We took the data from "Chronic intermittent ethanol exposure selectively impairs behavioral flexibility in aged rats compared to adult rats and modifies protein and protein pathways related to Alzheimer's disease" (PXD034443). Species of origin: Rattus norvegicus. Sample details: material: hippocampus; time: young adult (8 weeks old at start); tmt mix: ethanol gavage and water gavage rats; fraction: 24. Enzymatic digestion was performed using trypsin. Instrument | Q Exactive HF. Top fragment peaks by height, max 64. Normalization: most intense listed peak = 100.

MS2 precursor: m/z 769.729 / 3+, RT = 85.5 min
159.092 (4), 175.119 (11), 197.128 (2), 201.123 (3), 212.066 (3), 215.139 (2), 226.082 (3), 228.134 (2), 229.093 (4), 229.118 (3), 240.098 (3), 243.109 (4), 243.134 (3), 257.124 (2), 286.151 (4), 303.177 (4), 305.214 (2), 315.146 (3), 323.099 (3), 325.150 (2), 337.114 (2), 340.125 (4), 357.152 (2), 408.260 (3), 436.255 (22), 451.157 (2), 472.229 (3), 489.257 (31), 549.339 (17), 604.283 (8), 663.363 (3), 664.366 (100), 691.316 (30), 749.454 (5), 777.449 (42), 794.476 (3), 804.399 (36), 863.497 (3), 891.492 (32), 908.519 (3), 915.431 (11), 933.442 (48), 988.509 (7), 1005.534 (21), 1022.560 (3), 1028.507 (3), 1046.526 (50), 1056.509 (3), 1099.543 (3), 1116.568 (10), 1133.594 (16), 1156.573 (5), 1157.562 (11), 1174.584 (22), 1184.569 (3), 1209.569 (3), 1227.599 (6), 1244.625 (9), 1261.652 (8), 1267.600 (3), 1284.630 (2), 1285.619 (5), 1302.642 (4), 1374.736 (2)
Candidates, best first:
  [TMTpro]-MLDINNQQLELSDWQR (confidence 99%)
Modified residues: a TMTpro tag on the N-terminus | Explained intensity: 91% | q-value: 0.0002 | Taxon: Rattus norvegicus | Residues whose order the peaks leave open: none
Peak annotations: y(1) 175.119; y(2) 303.177; y(3) 489.257; y(4) 604.283; y(5) 691.316; y(6) 804.399; y(7) 933.442; y(8) 1046.526; y(9) 1174.584; y(10) 1302.642; b(1) 436.255; b(2) 549.339; b(3) 664.366; b(4) 777.449; b(5) 891.492; b(6) 1005.534; b(7) 1133.594; b(8) 1261.652; b(9) 1374.736; y(2)-NH3 286.151; y(3)-NH3 472.229; y(7)-H2O 915.431; y(8)-H2O 1028.507; y(9)-H2O 1156.573; y(9)-NH3 1157.562; y(10)-H2O 1284.630; y(10)-NH3 1285.619; b(6)-NH3 988.509; b(7)-NH3 1116.568; b(8)-NH3 1244.625; a(1) 408.260; a(4) 749.454; a(5) 863.497; internal LS 201.123; internal LE-CO 215.139; internal IN 228.134; internal NN 229.093; internal LD 229.118; internal NQ 243.109; internal LE 243.134; internal QQ 257.124; internal WQ 315.146; internal NNQ 357.152; imm W 159.092; cleaved tag 305.214